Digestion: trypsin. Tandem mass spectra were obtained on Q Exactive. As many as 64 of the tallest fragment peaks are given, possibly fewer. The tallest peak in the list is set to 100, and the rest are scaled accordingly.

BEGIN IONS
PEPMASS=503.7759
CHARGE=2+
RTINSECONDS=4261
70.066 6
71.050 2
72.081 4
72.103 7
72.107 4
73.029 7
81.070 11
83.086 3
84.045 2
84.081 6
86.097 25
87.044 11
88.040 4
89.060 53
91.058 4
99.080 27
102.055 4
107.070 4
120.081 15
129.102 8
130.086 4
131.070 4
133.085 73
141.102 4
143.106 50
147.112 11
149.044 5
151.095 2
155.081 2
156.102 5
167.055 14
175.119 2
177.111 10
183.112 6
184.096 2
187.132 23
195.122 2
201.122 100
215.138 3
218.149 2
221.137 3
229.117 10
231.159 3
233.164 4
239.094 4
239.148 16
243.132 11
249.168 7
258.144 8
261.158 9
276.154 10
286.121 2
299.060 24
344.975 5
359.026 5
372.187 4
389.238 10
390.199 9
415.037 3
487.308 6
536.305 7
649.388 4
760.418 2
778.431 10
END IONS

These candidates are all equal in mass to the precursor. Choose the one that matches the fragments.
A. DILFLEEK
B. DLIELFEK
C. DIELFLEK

Candidate C. Ion matches (b and y): 4 for A, 5 for B and 7 for C.

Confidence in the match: confident, 99%
Labelled peaks: 84.045 [Imm-E-H2O] | 84.081 [Imm-K-NH3] | 86.097 [Imm-L/I] | 88.040 [a1] | 102.055 [Imm-E] | 120.081 [Imm-F] | 129.102 [y1-H2O] | 130.086 [y1-NH3] | 147.112 [y1] | 201.122 [a2] | 229.117 [b2] | 258.144 [y2-H2O] | 276.154 [y2] | 372.187 [int(ELF-H2O)] | 389.238 [y3] | 390.199 [int(ELF)] | 536.305 [y4] | 649.388 [y5] | 760.418 [y6-H2O] | 778.431 [y6]